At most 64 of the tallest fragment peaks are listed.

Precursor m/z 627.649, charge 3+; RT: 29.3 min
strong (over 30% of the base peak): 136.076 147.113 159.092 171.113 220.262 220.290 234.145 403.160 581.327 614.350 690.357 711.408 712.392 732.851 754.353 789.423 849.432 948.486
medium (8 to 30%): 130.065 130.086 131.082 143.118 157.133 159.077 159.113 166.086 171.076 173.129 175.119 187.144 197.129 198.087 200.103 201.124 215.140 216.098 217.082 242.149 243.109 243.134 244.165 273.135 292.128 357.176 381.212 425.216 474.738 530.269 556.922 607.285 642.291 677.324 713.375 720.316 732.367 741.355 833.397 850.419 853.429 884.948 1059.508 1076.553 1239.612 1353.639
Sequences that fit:
  LGASAQNYQVHMSLFSK - 99%
Molecular formula: C83H129N23O25S
Theoretical neutral mass: 1879.9251 Da
Bond coverage: 12 of 16
Observed mass: 1879.925 Da
Order not fixed by the main ion series: L1-G2, S4-A5, H11-M12, S13-L14
Assignments: b2 at 171.113 | imm. Y at 136.076 | y7 at 849.432 | y2 at 234.145 | y1 at 147.113 | y8 at 948.486 | y12-17^2 at 732.851 | y5 at 581.327 | y3 at 381.212 | y10 at 1239.612 | GAS internal at 216.098 | y9 at 1076.553 | GAS-18 internal at 198.087 | y1-17 at 130.086 | b3 at 242.149 | y11 at 1353.639 | y12^2 at 741.355 | a2 at 143.118 | y11^2 at 677.324 | y9-17 at 1059.508 | y9-17^2 at 530.269 | y7^2 at 425.216 | y12-18^2 at 732.367 | b12-17^2 at 642.291

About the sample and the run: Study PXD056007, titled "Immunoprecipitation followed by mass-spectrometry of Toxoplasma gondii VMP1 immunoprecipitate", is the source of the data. Sample species: Toxoplasma gondii RH. Digestion of the proteins employed trypsin. Instrument: Q Exactive HF; fragmentation: HCD.